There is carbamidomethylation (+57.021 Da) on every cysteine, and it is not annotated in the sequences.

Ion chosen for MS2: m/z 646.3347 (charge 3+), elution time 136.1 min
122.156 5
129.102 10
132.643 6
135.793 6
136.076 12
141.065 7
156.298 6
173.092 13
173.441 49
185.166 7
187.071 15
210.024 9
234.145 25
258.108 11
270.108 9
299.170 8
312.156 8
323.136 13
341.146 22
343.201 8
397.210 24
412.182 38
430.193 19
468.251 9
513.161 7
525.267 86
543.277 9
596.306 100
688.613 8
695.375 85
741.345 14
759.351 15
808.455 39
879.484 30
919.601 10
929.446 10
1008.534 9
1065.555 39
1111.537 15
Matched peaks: 234.145 [y2 +SK], 397.210 [y3 +Y], 468.251 [y4 +A], 525.267 [y5 +G], 596.306 [y6 +A], 695.375 [y7 +V], 808.455 [y8 +L], 879.484 [y9 +A], 1008.534 [y10 +E], 1065.555 [y11 +G], 430.193 [b5], 543.277 [b6 +I], 759.351 [b8 +DT], 129.102 [y1-H2O], 270.108 [b3-H2O], 341.146 [b4-H2O], 412.182 [b5-H2O], 741.345 [b8-H2O], 1111.537 [b12-H2O], 173.092 [a2], 187.071 [int GE], 258.108 [int GEA], 299.170 [int VAGA], 136.076 [Y immonium]
Hits:
1. EASAAIDTLGEALVAGAYSK (0.99)
Elemental formula: C84H137N21O31
Precursor mass error: +1.7 ppm
Share of listed intensity explained: 81%
Bond coverage: 13 of 19
Protein's organism: Mus musculus
Observed mass: 1935.982 Da
Residues the ladder does not order: E1-A5, D7-T8, S19-K20

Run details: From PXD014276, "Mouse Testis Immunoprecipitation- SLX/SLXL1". The material is from Mus musculus. Sample conditions: material: testis lysate; treatment: SLX/SLXL1 antibody immunoprecipitation. enzyme=trypsin. Fragmentation: HCD.